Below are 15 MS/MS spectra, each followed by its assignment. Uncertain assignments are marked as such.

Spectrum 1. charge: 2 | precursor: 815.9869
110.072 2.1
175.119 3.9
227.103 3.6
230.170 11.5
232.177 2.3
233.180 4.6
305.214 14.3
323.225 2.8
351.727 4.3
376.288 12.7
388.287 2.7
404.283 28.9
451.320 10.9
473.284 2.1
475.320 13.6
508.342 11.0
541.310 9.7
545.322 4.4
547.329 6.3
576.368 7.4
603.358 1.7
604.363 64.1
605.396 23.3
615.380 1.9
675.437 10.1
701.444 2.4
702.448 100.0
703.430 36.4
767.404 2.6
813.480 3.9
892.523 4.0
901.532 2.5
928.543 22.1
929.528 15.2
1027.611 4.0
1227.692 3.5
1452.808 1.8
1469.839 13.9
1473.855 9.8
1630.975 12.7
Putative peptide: [TMTpro]-VAEVPQ[Deamidated]PPGK[TMTpro] (0.95)
Mods: a TMTpro tag on the N-terminus, deamidation on Q6 and a TMTpro tag on K10
Formula: C62[13C]14H125N13[15N]4O21
Theoretical neutral mass: 1629.9587 Da
Precursor mass error: +0.3 ppm
Backbone bonds with an ion: 8 of 9
Marked peaks: 227.10 is internal-PQ[Deamidated], 305.21 is whole tag, 376.29 is a1, 404.28 is b1, 451.32 is y1, 475.32 is b2, 508.34 is y2, 576.37 is a3, 604.36 is b3, 605.40 is y3, 675.44 is a4, 702.45 is y4, 703.43 is b4, 901.53 is a6, 928.54 is y6, 929.53 is b6, 1027.61 is y7, 1227.69 is y9, 1630.98 is precursor

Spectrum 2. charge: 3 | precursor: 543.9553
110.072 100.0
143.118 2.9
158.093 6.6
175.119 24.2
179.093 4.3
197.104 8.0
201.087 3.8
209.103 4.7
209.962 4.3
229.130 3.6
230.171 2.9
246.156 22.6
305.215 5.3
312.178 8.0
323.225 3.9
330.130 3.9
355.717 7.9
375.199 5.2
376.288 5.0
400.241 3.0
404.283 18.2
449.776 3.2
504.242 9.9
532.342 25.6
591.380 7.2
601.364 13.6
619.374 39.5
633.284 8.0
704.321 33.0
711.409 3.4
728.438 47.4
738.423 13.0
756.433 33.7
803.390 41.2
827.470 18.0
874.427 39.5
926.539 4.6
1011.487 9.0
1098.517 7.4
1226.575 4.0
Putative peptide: [TMTpro]-VQSHAVAEEEAR (0.99)
Mods: a TMTpro tag on the N-terminus
Formula: C62[13C]7H113N19[15N]2O24
Theoretical neutral mass: 1628.8443 Da
Precursor mass error: -0.1 ppm
Backbone bonds with an ion: 11 of 11
Marked peaks: 110.07 is imm(H), 158.09 is y1-NH3, 175.12 is y1, 201.09 is internal-AE, 209.10 is internal-HA, 229.13 is y2-NH3, 246.16 is y2, 305.22 is whole tag, 330.13 is internal-AEE, 375.20 is y3, 376.29 is a1, 404.28 is b1, 504.24 is y4, 532.34 is b2, 591.38 is a3, 601.36 is b3-H2O, 619.37 is b3, 633.28 is y5, 704.32 is y6, 728.44 is a4, 738.42 is b4-H2O, 756.43 is b4, 803.39 is y7, 827.47 is b5, 874.43 is y8, 926.54 is b6, 1011.49 is y9, 1098.52 is y10, 1226.58 is y11

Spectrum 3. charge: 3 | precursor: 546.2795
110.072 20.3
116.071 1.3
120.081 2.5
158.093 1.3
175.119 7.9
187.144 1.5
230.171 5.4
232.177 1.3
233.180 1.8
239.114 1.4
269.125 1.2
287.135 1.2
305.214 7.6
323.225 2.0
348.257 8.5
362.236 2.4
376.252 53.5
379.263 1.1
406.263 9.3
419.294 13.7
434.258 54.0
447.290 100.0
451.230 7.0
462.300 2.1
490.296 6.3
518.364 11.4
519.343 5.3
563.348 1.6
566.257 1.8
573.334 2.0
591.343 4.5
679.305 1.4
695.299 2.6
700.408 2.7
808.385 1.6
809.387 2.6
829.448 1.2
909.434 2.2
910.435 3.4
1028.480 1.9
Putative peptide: [TMTpro]-GQTHTLEDFQ[Deamidated]R (0.99)
Mods: a TMTpro tag on the N-terminus and deamidation on Q10
Formula: C64[13C]7H110N18[15N]2O24
Theoretical neutral mass: 1635.8177 Da
Precursor mass error: -0.7 ppm
Backbone bonds with an ion: 9 of 10
Marked peaks: 110.07 is imm(H), 120.08 is imm(F), 158.09 is y1-NH3, 175.12 is y1, 287.14 is y2-NH3, 305.21 is whole tag, 362.24 is b1, 451.23 is y3, 462.30 is a2, 490.30 is b2, 563.35 is a3, 566.26 is y4, 573.33 is b3-H2O, 591.34 is b3, 695.30 is y5, 808.39 is y6, 829.45 is b5, 909.43 is y7, 1028.48 is y8-H2O

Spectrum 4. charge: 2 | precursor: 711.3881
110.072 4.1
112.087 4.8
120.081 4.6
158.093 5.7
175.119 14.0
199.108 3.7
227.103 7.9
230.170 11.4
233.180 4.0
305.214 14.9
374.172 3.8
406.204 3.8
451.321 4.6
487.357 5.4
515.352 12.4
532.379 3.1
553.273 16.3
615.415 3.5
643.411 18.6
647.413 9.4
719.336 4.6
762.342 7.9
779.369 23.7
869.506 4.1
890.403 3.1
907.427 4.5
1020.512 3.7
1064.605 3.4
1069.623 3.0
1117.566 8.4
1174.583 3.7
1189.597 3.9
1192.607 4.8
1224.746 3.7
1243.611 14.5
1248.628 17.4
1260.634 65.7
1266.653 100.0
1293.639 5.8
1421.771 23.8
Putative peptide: [TMTpro]-PLQPEFSGSR (0.99)
Mods: a TMTpro tag on the N-terminus
Formula: C57[13C]7H101N15[15N]2O19
Theoretical neutral mass: 1420.7635 Da
Precursor mass error: -1.3 ppm
Backbone bonds with an ion: 6 of 9
Marked peaks: 112.09 is imm(R-NH3), 120.08 is imm(F), 158.09 is y1-NH3, 175.12 is y1, 305.21 is whole tag, 374.17 is internal-PEF, 406.20 is y4, 487.36 is a2, 515.35 is b2, 553.27 is y5, 615.42 is a3, 643.41 is b3, 762.34 is y7-NH3, 779.37 is y7, 869.51 is b5, 890.40 is y8-NH3, 907.43 is y8, 1020.51 is y9, 1421.77 is precursor

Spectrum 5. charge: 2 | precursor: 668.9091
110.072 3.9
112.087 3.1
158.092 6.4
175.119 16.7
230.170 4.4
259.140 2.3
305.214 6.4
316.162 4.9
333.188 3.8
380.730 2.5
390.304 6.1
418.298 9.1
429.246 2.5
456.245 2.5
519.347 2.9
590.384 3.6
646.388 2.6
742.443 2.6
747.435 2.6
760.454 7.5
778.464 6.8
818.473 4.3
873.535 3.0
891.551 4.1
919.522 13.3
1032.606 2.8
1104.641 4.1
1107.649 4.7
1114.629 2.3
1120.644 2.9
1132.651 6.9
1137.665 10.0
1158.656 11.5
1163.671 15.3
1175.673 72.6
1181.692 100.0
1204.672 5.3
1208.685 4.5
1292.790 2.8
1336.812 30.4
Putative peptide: [TMTpro]-ITATSLLGTR (0.99)
Mods: a TMTpro tag on the N-terminus
Formula: C52[13C]7H106N14[15N]2O18
Theoretical neutral mass: 1335.8047 Da
Precursor mass error: -0.8 ppm
Backbone bonds with an ion: 8 of 9
Marked peaks: 112.09 is imm(R-NH3), 158.09 is y1-NH3, 175.12 is y1, 259.14 is y2-NH3, 305.21 is whole tag, 316.16 is y3-NH3, 333.19 is y3, 390.30 is a1, 418.30 is b1, 429.25 is y4-NH3, 519.35 is b2, 590.38 is b3, 646.39 is y6, 747.44 is y7, 760.45 is b5-H2O, 778.46 is b5, 818.47 is y8, 873.54 is b6-H2O, 891.55 is b6, 919.52 is y9, 1336.81 is precursor

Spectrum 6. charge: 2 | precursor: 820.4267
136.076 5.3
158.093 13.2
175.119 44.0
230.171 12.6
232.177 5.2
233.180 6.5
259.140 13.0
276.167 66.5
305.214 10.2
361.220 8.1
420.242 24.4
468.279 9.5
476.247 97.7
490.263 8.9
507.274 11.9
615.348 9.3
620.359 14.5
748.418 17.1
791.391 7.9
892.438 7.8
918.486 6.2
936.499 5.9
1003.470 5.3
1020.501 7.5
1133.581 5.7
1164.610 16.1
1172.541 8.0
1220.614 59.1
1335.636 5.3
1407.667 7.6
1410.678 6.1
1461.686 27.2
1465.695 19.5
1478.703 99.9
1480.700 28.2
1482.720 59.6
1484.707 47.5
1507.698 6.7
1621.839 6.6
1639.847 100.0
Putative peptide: [TMTpro]-DSLQTSLDAETR (0.99)
Mods: a TMTpro tag on the N-terminus
Formula: C61[13C]7H115N17[15N]2O27
Theoretical neutral mass: 1638.8385 Da
Precursor mass error: +0.2 ppm
Backbone bonds with an ion: 9 of 11
Marked peaks: 158.09 is y1-NH3, 175.12 is y1, 259.14 is y2-NH3, 276.17 is y2, 305.21 is whole tag, 420.24 is b1, 476.25 is y4, 507.27 is b2, 620.36 is b3, 748.42 is b4, 791.39 is y7, 892.44 is y8, 918.49 is b6-H2O, 936.50 is b6, 1003.47 is y9-NH3, 1020.50 is y9, 1133.58 is y10, 1164.61 is b8, 1220.61 is y11, 1639.85 is precursor

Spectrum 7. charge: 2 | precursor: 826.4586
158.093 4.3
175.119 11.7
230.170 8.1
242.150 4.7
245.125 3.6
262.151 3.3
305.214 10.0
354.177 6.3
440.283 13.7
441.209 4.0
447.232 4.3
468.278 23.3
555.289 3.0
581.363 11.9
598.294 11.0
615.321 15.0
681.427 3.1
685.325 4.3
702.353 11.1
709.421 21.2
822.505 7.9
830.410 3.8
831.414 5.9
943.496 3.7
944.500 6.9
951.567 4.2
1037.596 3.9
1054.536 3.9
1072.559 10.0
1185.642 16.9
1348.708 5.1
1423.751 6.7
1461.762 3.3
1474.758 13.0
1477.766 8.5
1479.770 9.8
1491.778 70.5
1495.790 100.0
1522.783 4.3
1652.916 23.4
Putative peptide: [TMTpro]-YLQIQSPAGQSR (0.99)
Mods: a TMTpro tag on the N-terminus
Formula: C66[13C]7H119N19[15N]2O22
Theoretical neutral mass: 1650.9014 Da
Precursor mass error: +0.7 ppm
Backbone bonds with an ion: 9 of 11
Marked peaks: 158.09 is y1-NH3, 175.12 is y1, 245.13 is y2-NH3, 262.15 is y2, 305.21 is whole tag, 354.18 is internal-PAGQ, 440.28 is a1, 441.21 is internal-PAGQS, 447.23 is y4, 468.28 is b1, 581.36 is b2, 598.29 is y6-NH3, 615.32 is y6, 681.43 is a3, 685.33 is y7-NH3, 702.35 is y7, 709.42 is b3, 822.51 is b4, 830.41 is y8, 943.50 is y9, 1037.60 is b6, 1054.54 is y10-NH3

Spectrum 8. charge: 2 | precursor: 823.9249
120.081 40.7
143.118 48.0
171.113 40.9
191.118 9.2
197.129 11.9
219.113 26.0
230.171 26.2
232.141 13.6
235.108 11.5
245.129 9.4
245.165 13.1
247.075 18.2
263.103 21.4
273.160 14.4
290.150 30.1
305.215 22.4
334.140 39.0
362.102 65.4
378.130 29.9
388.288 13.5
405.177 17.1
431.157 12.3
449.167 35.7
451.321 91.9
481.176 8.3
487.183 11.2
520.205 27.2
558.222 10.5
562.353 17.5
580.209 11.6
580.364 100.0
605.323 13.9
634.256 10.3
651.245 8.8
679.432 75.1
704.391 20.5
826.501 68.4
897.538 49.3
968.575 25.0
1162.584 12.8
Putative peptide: AVMDDFAAFVEK[TMTpro] (0.99)
Mods: a TMTpro tag on K12
Formula: C69[13C]7H116N14[15N]2O22S
Theoretical neutral mass: 1645.8346 Da
Precursor mass error: +0.4 ppm
Backbone bonds with an ion: 7 of 11
Marked peaks: 120.08 is imm(F), 143.12 is a2, 171.11 is b2, 191.12 is internal-FA-CO, 219.11 is internal-FA, 235.11 is internal-DF-CO, 247.08 is internal-MD, 263.10 is internal-DF, 290.15 is internal-FAA, 305.22 is whole tag, 334.14 is internal-DFA, 362.10 is internal-MDD, 378.13 is internal-DDF, 405.18 is internal-DFAA, 449.17 is internal-DDFA, 451.32 is y1, 562.35 is y2-H2O, 580.36 is y2, 679.43 is y3, 826.50 is y4, 897.54 is y5, 968.58 is y6

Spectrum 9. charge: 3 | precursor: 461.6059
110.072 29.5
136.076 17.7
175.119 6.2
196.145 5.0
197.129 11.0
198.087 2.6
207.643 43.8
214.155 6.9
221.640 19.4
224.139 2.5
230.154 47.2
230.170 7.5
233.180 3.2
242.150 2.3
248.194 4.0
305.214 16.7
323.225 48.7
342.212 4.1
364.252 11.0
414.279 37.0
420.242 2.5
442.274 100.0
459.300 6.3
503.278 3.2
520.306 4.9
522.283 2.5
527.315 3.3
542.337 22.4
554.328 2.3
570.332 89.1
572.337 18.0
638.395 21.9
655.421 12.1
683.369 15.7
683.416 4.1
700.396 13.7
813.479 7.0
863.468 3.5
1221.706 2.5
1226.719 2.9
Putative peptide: no peptide assigned

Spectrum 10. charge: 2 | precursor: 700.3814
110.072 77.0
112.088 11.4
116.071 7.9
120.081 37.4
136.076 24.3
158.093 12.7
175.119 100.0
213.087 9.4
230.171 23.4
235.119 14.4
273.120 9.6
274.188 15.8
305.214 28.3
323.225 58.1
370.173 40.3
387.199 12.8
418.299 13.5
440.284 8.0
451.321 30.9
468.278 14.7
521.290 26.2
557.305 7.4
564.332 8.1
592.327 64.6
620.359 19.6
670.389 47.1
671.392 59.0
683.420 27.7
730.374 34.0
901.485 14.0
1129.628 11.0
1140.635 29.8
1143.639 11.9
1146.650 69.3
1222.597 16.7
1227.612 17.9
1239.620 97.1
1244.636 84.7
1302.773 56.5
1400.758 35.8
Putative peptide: [TMTpro]-YFDLGLPN[Deamidated]R (0.99)
Mods: a TMTpro tag on the N-terminus and deamidation on N8
Formula: C59[13C]7H99N13[15N]2O18
Theoretical neutral mass: 1398.7468 Da
Precursor mass error: +1.0 ppm
Backbone bonds with an ion: 5 of 8
Marked peaks: 112.09 is imm(R-NH3), 120.08 is imm(F), 136.08 is imm(Y), 158.09 is y1-NH3, 175.12 is y1, 273.12 is y2-NH3, 305.21 is whole tag, 370.17 is y3-NH3, 387.20 is y3, 440.28 is a1, 468.28 is b1, 557.31 is y5, 670.39 is y6, 730.37 is b3

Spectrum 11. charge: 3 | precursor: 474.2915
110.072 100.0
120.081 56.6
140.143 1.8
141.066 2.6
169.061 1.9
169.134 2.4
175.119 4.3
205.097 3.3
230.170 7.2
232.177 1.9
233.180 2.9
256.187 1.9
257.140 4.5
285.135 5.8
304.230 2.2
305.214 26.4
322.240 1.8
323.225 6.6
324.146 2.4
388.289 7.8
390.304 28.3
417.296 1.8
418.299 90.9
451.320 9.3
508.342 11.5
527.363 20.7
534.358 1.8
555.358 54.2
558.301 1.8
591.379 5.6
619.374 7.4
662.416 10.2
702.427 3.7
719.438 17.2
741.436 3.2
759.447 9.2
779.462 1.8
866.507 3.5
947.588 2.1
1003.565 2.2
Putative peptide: [TMTpro]-IHFGAT[Dehydrated]GK[TMTpro] (0.90)
Mods: a TMTpro tag on the N-terminus, dehydration on T6 and a TMTpro tag on K8
Formula: C54[13C]14H107N13[15N]4O15
Theoretical neutral mass: 1419.8484 Da
Precursor mass error: +3.0 ppm
Backbone bonds with an ion: 7 of 7
Marked peaks: 110.07 is imm(H), 120.08 is imm(F), 141.07 is internal-T[Dehydrated]G, 205.10 is internal-FG, 257.14 is internal-HF-CO, 285.14 is internal-HF, 305.21 is whole tag, 390.30 is a1, 418.30 is b1, 451.32 is y1, 508.34 is y2, 527.36 is a2, 555.36 is b2, 591.38 is y3, 662.42 is y4, 702.43 is b3, 719.44 is y5, 741.44 is b4-H2O, 759.45 is b4, 866.51 is y6, 1003.57 is y7

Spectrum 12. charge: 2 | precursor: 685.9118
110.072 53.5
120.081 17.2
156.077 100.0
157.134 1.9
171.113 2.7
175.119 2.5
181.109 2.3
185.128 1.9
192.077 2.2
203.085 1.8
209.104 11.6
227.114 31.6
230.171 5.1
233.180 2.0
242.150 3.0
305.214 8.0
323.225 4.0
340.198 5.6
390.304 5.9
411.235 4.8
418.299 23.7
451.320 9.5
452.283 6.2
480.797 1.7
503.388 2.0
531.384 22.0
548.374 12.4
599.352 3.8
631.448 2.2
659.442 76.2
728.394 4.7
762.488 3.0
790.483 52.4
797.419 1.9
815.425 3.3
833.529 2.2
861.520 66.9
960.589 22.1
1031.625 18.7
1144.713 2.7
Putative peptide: [TMTpro]-LIQMAVALAH (0.99)
Mods: a TMTpro tag on the N-terminus
Formula: C56[13C]7H108N14[15N]2O15S
Theoretical neutral mass: 1369.8076 Da
Precursor mass error: +1.0 ppm
Backbone bonds with an ion: 9 of 9
Marked peaks: 110.07 is imm(H), 156.08 is y1, 157.13 is internal-AL-CO, 171.11 is internal-AV, 185.13 is internal-AL, 203.09 is internal-MA, 209.10 is y2-H2O, 227.11 is y2, 242.15 is internal-IQ, 305.21 is whole tag, 340.20 is y3, 390.30 is a1, 411.24 is y4, 418.30 is b1, 503.39 is a2, 531.38 is b2, 631.45 is a3, 659.44 is b3, 762.49 is a4, 790.48 is b4, 833.53 is a5, 861.52 is b5, 960.59 is b6, 1031.63 is b7, 1144.71 is b8

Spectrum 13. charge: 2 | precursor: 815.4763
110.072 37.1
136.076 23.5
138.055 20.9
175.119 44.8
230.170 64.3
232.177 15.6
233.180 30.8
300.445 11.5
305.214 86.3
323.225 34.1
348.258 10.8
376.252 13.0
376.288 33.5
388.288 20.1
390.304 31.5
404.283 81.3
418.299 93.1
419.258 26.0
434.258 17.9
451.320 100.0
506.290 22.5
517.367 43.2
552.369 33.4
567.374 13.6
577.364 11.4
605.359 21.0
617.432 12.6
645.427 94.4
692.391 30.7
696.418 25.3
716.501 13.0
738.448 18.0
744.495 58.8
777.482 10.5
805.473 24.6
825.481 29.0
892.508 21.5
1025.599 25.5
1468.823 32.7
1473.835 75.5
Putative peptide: [TMTpro]-NSVSLSWTK[TMTpro] (0.99)
Mods: a TMTpro tag on the N-terminus and a TMTpro tag on K9
Formula: C61[13C]14H122N14[15N]4O21
Theoretical neutral mass: 1628.9383 Da
Precursor mass error: -0.2 ppm
Backbone bonds with an ion: 8 of 8
Marked peaks: 305.21 is whole tag, 419.26 is b1, 451.32 is y1, 506.29 is b2, 552.37 is y2, 577.36 is a3, 605.36 is b3, 692.39 is b4, 738.45 is y3, 777.48 is a5, 805.47 is b5, 825.48 is y4, 892.51 is b6, 1025.60 is y6

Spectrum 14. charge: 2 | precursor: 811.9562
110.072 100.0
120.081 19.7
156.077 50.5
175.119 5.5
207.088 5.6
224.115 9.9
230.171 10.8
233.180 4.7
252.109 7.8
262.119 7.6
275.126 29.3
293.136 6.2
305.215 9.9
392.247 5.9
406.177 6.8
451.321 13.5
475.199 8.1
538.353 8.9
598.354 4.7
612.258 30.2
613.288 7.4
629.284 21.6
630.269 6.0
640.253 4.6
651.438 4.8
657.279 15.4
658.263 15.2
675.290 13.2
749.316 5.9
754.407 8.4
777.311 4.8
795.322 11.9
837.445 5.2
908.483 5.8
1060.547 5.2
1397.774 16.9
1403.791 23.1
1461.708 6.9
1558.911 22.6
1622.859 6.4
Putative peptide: [TMTpro]-SSFQM[Oxidation]ALSK[TMTpro] (0.85)
Mods: a TMTpro tag on the N-terminus, oxidation on M5 and a TMTpro tag on K9
Formula: C59[13C]14H121N13[15N]4O21S
Theoretical neutral mass: 1621.8995 Da
Precursor mass error: -1.0 ppm
Backbone bonds with an ion: 5 of 8
Marked peaks: 120.08 is imm(F), 305.22 is whole tag, 392.25 is b1, 451.32 is y1, 538.35 is y2, 598.35 is a3, 651.44 is y3, 754.41 is b4, 837.45 is b5-CH4SO, 908.48 is b6-CH4SO

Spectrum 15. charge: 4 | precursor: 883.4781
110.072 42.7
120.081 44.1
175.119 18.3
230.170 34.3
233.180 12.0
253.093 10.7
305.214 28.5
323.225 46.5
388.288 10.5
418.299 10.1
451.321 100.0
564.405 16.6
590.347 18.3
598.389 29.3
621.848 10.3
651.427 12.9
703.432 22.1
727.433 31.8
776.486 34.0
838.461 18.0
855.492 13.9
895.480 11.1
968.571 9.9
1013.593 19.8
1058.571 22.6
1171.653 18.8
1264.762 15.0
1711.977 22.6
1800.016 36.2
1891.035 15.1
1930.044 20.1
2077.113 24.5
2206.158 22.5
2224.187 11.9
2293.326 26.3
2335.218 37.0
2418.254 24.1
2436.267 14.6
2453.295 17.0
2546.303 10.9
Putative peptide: [TMTpro]-K[TMTpro]RAGGAN[Deamidated]SNVFSMFEQTQIQEFK[TMTpro] (0.75); else [TMTpro]-K[TMTpro]RAGGANSN[Deamidated]VFSMFEQTQIQEFK[TMTpro] (0.05)
Localization is not certain.
Marked peaks under the best match: 120.08 is imm(F), 305.21 is whole tag, 451.32 is y1, 598.39 is y2, 727.43 is y3, 838.46 is y4-NH3, 855.49 is y4, 968.57 is y5, 1264.76 is b7, 1711.98 is b11, 1930.04 is b13, 2077.11 is b14, 2206.16 is b15, 2418.25 is b17-NH3, 2546.30 is b18-NH3

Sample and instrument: The sample was taken from Homo sapiens. The proteins had been digested by trypsin. Tandem mass spectra were obtained on Q Exactive HF-X. Fragments with a clear isotope pattern were recalculated as singly charged ions.